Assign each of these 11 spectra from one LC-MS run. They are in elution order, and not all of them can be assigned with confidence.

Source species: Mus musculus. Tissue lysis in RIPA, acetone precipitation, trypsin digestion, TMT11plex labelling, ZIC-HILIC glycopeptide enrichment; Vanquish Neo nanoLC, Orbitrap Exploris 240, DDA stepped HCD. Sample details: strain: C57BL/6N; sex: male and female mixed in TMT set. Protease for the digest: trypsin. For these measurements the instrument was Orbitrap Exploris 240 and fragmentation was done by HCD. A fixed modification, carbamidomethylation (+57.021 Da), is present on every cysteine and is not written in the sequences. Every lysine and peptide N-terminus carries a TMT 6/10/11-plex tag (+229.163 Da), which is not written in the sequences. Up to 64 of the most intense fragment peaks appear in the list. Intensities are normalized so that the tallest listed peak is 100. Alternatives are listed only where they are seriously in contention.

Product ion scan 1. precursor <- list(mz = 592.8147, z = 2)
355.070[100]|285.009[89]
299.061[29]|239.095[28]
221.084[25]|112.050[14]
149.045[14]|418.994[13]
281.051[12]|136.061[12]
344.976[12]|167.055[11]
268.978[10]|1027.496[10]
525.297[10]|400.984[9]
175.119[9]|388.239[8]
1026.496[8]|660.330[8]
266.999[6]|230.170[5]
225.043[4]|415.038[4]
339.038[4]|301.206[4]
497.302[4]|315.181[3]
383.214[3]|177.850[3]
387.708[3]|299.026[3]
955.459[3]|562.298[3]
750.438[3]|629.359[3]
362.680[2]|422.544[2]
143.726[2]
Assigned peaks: y1 (175.119), intact tag (230.170), b1 (301.206), b2 (388.239), a3 (497.302), b3 (525.297), y6 (660.330)
Possible sequences:
#1 ASHPSTAER 90%

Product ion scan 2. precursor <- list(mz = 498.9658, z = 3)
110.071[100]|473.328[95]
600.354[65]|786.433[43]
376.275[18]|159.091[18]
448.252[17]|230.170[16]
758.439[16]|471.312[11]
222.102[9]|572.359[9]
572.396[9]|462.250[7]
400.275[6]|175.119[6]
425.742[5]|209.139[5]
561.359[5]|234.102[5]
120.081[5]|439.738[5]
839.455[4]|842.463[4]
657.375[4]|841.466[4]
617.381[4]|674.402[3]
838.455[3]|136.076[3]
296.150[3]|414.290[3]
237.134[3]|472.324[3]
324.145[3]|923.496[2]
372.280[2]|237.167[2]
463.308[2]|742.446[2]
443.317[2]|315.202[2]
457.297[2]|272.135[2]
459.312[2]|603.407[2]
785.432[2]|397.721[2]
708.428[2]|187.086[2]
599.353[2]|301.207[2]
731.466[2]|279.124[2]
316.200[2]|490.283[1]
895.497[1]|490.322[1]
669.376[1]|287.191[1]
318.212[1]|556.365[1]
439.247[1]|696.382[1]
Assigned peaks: immonium H (110.071), immonium W (159.091), internal HV-CO (209.139), intact tag (230.170), internal HV (237.134), y2++ (237.167), b1 (287.191), internal WH-CO (296.150), internal WH (324.145), a2 (372.280), y1 (376.275), b2 (400.275), a3 (443.317), b6++ (462.250), b3 (471.312), y2 (473.328), a4 (572.359), y3 (572.396), b4 (600.354), a5 (758.439), b5 (786.433), a6 (895.497), b6 (923.496)
Possible sequences:
#1 GLAEWHVPK 99%

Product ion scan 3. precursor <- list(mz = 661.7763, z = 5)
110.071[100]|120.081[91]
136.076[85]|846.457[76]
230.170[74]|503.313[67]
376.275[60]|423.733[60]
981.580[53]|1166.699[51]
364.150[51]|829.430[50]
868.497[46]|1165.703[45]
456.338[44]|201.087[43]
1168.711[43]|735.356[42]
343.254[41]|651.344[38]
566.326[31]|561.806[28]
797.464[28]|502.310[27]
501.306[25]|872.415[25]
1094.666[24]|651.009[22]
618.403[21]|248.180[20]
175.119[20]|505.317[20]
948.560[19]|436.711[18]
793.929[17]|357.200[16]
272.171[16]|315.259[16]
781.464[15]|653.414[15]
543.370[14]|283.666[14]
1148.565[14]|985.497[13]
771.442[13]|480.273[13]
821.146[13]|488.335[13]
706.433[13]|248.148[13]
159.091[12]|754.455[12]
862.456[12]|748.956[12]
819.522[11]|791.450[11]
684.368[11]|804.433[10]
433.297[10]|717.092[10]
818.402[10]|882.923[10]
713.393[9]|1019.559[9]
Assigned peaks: immonium H (110.071), immonium F (120.081), immonium W (159.091), intact tag (230.170), b2++ (248.148), b3++ (283.666), b4++ (357.200), y1 (376.275), y4++ (488.335), y2 (505.317), b3 (566.326), y3 (618.403), b4 (713.393), y13+++ (754.455), y14+++ (797.464), y15+++ (821.146)
Possible sequences:
#1 HQAFMAELASNKEWLDKIEK 99%

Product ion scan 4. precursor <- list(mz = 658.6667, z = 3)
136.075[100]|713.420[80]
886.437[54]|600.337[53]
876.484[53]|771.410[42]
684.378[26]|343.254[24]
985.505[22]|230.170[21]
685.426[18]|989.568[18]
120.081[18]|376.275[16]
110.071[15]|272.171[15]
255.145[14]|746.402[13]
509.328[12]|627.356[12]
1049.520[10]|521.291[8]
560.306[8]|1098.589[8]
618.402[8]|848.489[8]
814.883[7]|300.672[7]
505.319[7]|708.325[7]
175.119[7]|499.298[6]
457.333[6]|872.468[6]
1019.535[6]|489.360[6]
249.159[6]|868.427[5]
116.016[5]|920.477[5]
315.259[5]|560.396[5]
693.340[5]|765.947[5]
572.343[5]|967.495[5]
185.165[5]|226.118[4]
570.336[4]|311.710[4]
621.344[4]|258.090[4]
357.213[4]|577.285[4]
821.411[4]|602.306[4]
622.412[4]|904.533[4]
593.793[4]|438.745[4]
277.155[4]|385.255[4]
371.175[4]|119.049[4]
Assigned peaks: immonium H (110.071), intact tag (230.170), b3 (577.285), b8++ (593.793), b10++ (693.340), b4 (708.325), b12++ (814.883), b5 (821.411), b6 (920.477), b7 (1049.520)
Possible sequences:
#1 SMEMLVEHQAQDILT 90%
Probably mixed in: LPCIYLVDSGGANLPR (3+), giving y1 (175.119), y2 (272.171), y3 (385.255), y4 (499.298), y5 (570.336), b3 (600.337), y6 (627.356), y7 (684.378), b4 (713.420), y8 (771.410), b5 (876.484), y9 (886.437), y10 (985.505), b6 (989.568), y11 (1098.589)

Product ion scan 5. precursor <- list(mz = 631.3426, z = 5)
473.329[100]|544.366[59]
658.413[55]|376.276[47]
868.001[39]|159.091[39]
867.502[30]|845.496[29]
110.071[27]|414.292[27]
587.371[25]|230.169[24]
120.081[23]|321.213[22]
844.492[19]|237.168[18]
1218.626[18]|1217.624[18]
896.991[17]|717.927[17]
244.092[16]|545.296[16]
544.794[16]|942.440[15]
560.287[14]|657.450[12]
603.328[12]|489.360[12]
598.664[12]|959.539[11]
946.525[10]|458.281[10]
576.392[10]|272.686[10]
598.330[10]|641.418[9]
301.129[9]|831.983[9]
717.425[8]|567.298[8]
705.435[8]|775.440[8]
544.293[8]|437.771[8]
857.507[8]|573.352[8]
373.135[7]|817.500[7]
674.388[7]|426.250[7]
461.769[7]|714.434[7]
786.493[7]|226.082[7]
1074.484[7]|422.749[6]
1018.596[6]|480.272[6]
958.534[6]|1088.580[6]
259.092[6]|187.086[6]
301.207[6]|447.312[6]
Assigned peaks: immonium H (110.071), immonium F (120.081), intact tag (230.169), y3++ (272.686), b1 (301.207), y4++ (321.213), y1 (376.276), b2 (414.292), y2 (447.312), y3 (544.366), b9++ (598.330), y4 (641.418), b14++ (896.991), b15++ (946.525)
Possible sequences:
#1 ALEATTEHIRQELAVFCSPEPPAK 90%

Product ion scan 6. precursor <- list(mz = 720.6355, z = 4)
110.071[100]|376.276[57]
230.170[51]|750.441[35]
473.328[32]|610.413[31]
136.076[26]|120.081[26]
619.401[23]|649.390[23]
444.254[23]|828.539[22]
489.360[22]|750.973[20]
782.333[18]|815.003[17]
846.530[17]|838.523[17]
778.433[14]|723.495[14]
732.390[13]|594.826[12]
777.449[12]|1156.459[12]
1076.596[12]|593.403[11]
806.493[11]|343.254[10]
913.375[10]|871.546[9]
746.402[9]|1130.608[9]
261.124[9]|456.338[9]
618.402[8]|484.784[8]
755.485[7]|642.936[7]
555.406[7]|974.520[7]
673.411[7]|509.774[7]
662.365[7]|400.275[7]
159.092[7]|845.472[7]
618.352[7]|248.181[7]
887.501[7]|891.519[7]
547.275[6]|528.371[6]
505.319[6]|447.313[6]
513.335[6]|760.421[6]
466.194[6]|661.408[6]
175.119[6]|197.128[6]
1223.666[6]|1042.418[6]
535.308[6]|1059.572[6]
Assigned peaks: immonium H (110.071), immonium F (120.081), immonium Y (136.076), intact tag (230.170), internal YP (261.124), b1 (343.254), y1 (376.276), b5++ (444.254), b2 (456.338), y2 (489.360), b6++ (509.774), b8++ (594.826), b3 (619.401), y3 (649.390), b4 (750.441), y4-H2O (760.421), y4 (778.433), b5 (887.501), y5 (891.519), y7-NH3 (1059.572), y7 (1076.596), y8 (1223.666)
Possible sequences:
#1 LLYMHMLGYPAHFGQLECLK 99%
Probably mixed in: IGPILDNSTLQSEVKPILEK (4+), giving b2 (400.275), y2 (505.319), b4 (610.413), y3 (618.402), b5 (723.495), y5 (828.539), b6 (838.523)

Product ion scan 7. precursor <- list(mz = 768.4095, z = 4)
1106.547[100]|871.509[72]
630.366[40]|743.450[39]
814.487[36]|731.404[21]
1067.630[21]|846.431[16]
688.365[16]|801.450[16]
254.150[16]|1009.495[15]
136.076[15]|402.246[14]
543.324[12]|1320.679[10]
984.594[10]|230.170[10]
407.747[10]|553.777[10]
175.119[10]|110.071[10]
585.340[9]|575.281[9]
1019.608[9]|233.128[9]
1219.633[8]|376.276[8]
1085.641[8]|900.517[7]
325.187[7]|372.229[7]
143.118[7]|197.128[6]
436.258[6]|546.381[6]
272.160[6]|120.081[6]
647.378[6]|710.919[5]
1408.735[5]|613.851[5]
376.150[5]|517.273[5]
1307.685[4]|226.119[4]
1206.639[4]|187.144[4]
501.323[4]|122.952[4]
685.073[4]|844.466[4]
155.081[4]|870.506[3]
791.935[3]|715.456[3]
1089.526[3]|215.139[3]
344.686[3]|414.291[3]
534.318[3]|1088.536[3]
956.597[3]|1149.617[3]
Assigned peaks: immonium H (110.071), immonium F (120.081), immonium Y (136.076), y1 (175.119), intact tag (230.170), b3 (575.281), b4 (688.365), b5 (801.450), y6 (844.466), b6 (900.517), y9 (1149.617), y10 (1206.639), y11 (1307.685), y12 (1408.735)
Possible sequences:
#1 GCQLLVYPGAFNLTTGPAHWELLQR 90%
Probably mixed in: ALSEIAGITLPYDTLDQVR (3+), giving y3 (402.246), b2 (414.291), b3 (501.323), y4 (517.273), b4 (630.366), y6 (731.404), b5 (743.450), b6 (814.487), y7 (846.431), b7 (871.509), b8 (984.594), y8 (1009.495), b9 (1085.641), y9 (1106.547), y10 (1219.633), y11 (1320.679)

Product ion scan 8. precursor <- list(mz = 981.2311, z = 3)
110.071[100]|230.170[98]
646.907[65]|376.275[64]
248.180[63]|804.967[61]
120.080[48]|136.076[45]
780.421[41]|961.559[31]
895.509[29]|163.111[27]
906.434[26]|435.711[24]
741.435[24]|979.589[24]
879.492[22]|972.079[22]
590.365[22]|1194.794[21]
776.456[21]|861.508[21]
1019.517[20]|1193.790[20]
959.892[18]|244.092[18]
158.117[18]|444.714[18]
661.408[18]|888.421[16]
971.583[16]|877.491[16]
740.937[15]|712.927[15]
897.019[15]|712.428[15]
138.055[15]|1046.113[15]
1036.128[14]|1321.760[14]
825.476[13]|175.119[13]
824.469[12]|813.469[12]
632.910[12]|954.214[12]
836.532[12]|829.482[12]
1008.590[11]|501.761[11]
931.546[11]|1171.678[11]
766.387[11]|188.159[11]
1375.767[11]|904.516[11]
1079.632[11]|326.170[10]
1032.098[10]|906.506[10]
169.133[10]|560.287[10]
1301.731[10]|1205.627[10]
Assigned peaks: immonium F (120.080), intact tag (230.170), y1 (376.275), b4 (780.421), y10++ (813.469), b5 (879.492), y14++ (1032.098)
Possible sequences:
#1 QFFQVPLNIPKDFFGETVK 60%
#2 anything else 40%

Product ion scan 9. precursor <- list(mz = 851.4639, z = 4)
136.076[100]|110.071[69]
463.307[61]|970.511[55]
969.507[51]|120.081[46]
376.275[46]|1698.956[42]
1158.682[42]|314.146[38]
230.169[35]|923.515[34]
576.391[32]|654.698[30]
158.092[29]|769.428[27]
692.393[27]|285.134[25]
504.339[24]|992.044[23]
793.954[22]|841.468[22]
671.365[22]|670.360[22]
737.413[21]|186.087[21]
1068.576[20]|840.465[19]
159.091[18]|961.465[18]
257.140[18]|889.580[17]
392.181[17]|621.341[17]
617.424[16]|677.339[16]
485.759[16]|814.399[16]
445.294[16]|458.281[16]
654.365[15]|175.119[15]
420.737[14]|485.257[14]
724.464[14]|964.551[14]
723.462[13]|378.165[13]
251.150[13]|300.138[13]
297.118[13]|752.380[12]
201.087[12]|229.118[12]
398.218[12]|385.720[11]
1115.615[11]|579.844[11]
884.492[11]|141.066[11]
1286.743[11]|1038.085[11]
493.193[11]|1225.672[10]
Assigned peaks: immonium H (110.071), immonium F (120.081), y1-NH3 (158.092), y1 (175.119), intact tag (230.169), internal IFH (398.218), y6 (677.339), b9++ (737.413), b10++ (793.954), y7 (814.399), y8 (961.465), b13++ (964.551), b7-H2O (969.507), b7-H2O 13C (970.511), b16++ (1115.615)
Possible sequences:
#1 LALSEEDKEIIIDSTNVIFHCAATVR 90%
Probably mixed in: VEPDVAEVVGYQWLSPSEATECFLSK (4+), giving y1 (376.275), b2 (458.281), y2 (463.307), y3 (576.391), b4 (670.360), y4 (723.462), b5 (769.428), b6 (840.465), b8 (1068.576)

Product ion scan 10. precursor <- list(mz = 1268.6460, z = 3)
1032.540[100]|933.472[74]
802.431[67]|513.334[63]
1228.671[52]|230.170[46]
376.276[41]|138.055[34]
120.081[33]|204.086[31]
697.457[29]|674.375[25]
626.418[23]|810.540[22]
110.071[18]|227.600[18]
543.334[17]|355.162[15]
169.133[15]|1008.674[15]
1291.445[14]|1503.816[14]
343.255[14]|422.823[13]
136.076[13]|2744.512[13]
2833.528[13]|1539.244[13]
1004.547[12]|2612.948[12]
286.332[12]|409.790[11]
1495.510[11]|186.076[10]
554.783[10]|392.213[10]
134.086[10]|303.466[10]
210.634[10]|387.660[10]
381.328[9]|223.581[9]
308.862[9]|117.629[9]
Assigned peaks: immonium H (110.071), immonium F (120.081), immonium Y (136.076), intact tag (230.170), b1 (343.255), y1 (376.276), y2 (513.334), b3 (543.334), y3 (626.418), b4 (674.375), y4 (697.457), b5 (802.431), y5 (810.540), b6 (933.472), a7 (1004.547), y7 (1008.674), b7 (1032.540), b9 (1228.671), y11 (1503.816)
Possible sequences:
#1 IEAMQMVPVPSSTFGSFFDGDCYVVLAIHK 90%

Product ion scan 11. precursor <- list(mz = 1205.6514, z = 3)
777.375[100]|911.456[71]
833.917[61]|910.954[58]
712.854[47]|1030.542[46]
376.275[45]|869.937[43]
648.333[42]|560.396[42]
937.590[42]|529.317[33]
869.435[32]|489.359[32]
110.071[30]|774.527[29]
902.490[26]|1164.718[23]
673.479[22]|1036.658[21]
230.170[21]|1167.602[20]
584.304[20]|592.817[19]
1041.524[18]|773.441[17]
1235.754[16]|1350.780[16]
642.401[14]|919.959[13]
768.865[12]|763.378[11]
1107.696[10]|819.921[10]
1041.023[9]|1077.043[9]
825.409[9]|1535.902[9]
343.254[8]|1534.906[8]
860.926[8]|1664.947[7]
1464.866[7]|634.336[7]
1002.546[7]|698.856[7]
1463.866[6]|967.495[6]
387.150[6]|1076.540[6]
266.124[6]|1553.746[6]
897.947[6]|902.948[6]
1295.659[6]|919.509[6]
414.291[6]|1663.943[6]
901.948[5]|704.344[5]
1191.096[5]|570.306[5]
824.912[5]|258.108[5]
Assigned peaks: immonium H (110.071), intact tag (230.170), internal EQ (258.108), internal QH (266.124), b1 (343.254), y1 (376.275), internal QEE (387.150), b2 (414.291), y2 (489.359), b3 (529.317), y3 (560.396), b8++ (584.304), b4 (642.401), b9++ (648.333), y4 (673.479), b10-NH3++ (704.344), b10++ (712.854), b11-NH3++ (768.865), b5 (773.441), y5 (774.527), b11++ (777.375), b12-H2O++ (824.912), b12-NH3++ (825.409), b12++ (833.917), b13-NH3++ (860.926), b13++ (869.435), b13++ 13C (869.937), b6 (902.490), b14-H2O++ (910.954), b14-H2O++ 13C (911.456), b14++ (919.959), y6 (937.590), b15-H2O++ (967.495), a7 (1002.546), b7 (1030.542), y7 (1036.658), b16++ (1041.023), b16++ 13C (1041.524), b17++ (1076.540), b17++ 13C (1077.043), y8 (1107.696), y9 (1164.718), b8 (1167.602), y10 (1235.754), b9 (1295.659), y11 (1350.780), y12 (1463.866), y12 13C (1464.866), y13 (1534.906), y13 13C (1535.902), b11 (1553.746), y14 (1663.943), y14 13C (1664.947)
Possible sequences:
#1 LADLMEQHQEELATIEALDAGAVYTLALK 99%